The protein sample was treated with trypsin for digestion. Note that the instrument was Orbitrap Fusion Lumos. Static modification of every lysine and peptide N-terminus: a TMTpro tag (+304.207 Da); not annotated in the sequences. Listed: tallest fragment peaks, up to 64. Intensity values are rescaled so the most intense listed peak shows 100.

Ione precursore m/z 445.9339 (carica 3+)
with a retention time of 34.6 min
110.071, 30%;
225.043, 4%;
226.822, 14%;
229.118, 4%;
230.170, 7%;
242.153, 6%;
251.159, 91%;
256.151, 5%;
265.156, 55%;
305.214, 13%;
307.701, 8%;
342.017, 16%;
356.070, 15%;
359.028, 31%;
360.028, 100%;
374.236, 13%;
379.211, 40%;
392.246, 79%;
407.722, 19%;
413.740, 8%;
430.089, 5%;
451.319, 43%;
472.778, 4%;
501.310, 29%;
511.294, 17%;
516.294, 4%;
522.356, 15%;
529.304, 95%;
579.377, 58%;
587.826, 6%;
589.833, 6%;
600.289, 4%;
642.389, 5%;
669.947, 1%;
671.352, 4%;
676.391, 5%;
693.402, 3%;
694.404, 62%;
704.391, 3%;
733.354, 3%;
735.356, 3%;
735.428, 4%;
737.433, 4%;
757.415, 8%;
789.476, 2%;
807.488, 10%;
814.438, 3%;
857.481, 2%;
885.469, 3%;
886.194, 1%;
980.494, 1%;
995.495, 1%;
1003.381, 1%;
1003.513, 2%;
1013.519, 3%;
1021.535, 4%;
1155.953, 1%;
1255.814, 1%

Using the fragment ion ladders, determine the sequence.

Neutral precursor mass: 1334.780 Da, from m/z 445.9339 at charge 3+.

Reading from the C-terminal end, the y series starts at water plus a proton (19.018):
y1 451.319: +432.301 = K(+304.21)
y2 522.356: +71.037 = A
y3 579.377: +57.021 = G
y4 694.404: +115.027 = D
y5 807.488: +113.084 = L/I
Subtract the last y ion from the whole peptide (MH+): 528.30 = maybe H + S, after taking off the terminal +304.21; order not shown

Beginning at a proton (1.007), read the b ions from the N-terminus:
b1 392.246: +391.239 = S with the terminal +304.21
b2 529.304: +137.058 = H
b3 642.389: +113.085 = L/I
b4 757.415: +115.026 = D
b5 814.438: +57.023 = G
b6 885.469: +71.031 = A
From: last b ion; to: whole peptide (MH+ - H2O); difference: 432.31 = K(+304.21)

We match the spectrum to SHLDGAK, calculated mass 1334.780 Da. Caveat: nothing in these steps tells L from I.

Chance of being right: 99%
Labelled peaks:
451.32 y_1
522.36 y_2
579.38 y_3
694.40 y_4
807.49 y_5
472.78 y_6++
392.25 b_1
529.30 b_2
265.16 b_2++
642.39 b_3
757.42 b_4
379.21 b_4++
814.44 b_5
407.72 b_5++
885.47 b_6
676.39 y_4-H2O
789.48 y_5-H2O
511.29 b_2-H2O
256.15 b_2-H2O++
501.31 a_2
857.48 a_6
229.12 int(LD)
110.07 immonium H
305.21 cleaved tag